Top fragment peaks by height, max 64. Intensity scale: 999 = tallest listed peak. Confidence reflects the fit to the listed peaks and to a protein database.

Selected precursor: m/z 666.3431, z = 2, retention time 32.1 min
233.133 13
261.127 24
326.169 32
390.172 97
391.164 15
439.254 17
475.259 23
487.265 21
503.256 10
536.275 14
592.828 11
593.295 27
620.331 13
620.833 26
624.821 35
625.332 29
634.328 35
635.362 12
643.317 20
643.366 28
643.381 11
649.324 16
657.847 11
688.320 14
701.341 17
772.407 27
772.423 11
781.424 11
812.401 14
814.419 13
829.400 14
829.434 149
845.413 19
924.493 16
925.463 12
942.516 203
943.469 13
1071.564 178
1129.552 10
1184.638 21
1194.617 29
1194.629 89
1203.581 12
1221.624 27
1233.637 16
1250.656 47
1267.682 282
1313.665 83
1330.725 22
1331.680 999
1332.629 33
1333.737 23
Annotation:
- y4, 487.265
- y5, 643.366
- y6, 772.407
- y7, 829.434
- y8, 942.516
- y9, 1071.564
- y9^2, 536.275
- y10, 1184.638
- y10^2, 592.828
- b2, 261.127
- b3, 390.172
- b4, 503.256
- b7, 845.413
- b10^2, 593.295
- y7-17, 812.401
- y8-18, 924.493
- b3-64, 326.169
- b4-64, 439.254
- b7-64, 781.424
- b8-17, 925.463
- a2, 233.133
- a4, 475.259
- precursor, 1331.680
Leading candidate: M(+15.99)LEIGERPWGK
Estimated probability: 0.99
PTMs: oxidation on M1 | Elemental formula: C59H94N16O17S | Monoisotopic mass: 1330.6704 Da | Explained intensity: 67% | Cleavages seen: 8 of 10 | Residues the ladder does not order: P8-G10

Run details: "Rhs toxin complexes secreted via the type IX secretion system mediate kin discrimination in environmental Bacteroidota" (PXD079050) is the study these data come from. Sample organism: Chryseobacterium nematophagum. Sample details: material: culture supernatant (secreted proteins); time: overnight culture; extract: TCA precipitation. Proteins were cut into peptides with trypsin. Analysis was carried out on timsTOF HT.